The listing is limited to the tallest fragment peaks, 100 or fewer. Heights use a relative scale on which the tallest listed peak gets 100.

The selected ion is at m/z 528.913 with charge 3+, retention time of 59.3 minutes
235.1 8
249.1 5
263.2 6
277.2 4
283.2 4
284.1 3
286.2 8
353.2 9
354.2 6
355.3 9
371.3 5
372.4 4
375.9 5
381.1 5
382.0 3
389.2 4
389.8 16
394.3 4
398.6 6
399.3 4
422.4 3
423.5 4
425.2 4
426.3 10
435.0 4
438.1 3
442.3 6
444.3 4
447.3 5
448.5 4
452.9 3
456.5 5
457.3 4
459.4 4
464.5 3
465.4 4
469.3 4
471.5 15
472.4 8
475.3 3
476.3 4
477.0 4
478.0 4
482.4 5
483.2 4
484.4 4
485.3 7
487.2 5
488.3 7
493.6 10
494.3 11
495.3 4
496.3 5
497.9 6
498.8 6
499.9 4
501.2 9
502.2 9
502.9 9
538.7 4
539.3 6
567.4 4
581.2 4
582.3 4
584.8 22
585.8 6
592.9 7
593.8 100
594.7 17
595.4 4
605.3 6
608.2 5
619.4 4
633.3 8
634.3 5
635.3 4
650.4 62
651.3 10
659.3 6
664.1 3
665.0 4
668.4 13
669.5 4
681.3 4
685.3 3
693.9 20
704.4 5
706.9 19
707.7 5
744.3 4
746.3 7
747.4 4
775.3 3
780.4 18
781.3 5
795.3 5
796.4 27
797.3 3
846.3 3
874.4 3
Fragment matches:
444.3 → y(3) +C(cam)EK(+8)
581.2 → y(4) +H
744.3 → y(5) +Y
501.2 → y(8) 2+ +ANA
353.2 → y(9) 3+ +G
593.8 → y(10) 2+ +E
650.4 → y(11) 2+ +L
286.2 → b(3) +GDL
399.3 → b(4) +L
502.9 → b(10) 2+
584.8 → y(10)-H2O 2+
706.9 → y(12) 2+ or b(13)-H2O 2+
Putative peptide: GDLLEGANAYHC(cam)EK(+8), high, 99%
PTMs: carbamidomethylation on C12 and a heavy SILAC label on K14
Molecular formula: C60[13C]6H101N17[15N]2O24S
Calculated mass: 1583.7130 Da
Explained intensity: 32%
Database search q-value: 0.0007
Measured neutral mass: 1583.717 Da

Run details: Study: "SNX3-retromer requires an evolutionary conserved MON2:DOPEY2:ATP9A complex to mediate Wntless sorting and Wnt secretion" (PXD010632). Organism(s): Homo sapiens. Experimental condition: strain: RPE-1; material: cell lysate; extract: GFP nanotrap immunoprecipitation; silac channels: GFP (light), GFP-SNX3 (medium), GFP-SNX12 (heavy). Digestion: trypsin. Instrument used: LTQ Orbitrap Velos. Fragmentation used: CID. Expect fragment mass errors of up to 0.5 m/z.